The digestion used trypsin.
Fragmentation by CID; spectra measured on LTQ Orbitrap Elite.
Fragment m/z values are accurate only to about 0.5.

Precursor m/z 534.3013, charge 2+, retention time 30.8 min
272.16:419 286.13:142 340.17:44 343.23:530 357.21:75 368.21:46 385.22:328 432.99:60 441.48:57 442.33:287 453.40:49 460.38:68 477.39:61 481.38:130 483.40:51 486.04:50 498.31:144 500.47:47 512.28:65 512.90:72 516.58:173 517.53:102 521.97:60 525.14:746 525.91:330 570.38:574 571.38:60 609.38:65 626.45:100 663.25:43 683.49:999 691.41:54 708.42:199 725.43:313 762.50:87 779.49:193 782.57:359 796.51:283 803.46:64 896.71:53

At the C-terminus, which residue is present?
Arginine, R.

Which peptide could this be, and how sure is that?
  NGNVIQVAPR 99%

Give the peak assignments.
y6 = 683.49, parent-H2O++ = 525.14, y5 = 570.38, y3 = 343.23, y2 = 272.16, y7 = 782.57, b4 = 385.22, b7 = 725.43, y4 = 442.33, b8 = 796.51, b7-NH3 = 708.42, b8-NH3 = 779.49, b5 = 498.31, b3 = 286.13, b5-NH3 = 481.38, b6 = 626.45, a4 = 357.21, b6-NH3 = 609.38, y9++ = 477.39, y5 isotope = 571.38, y8 = 896.71, b4-NH3 = 368.21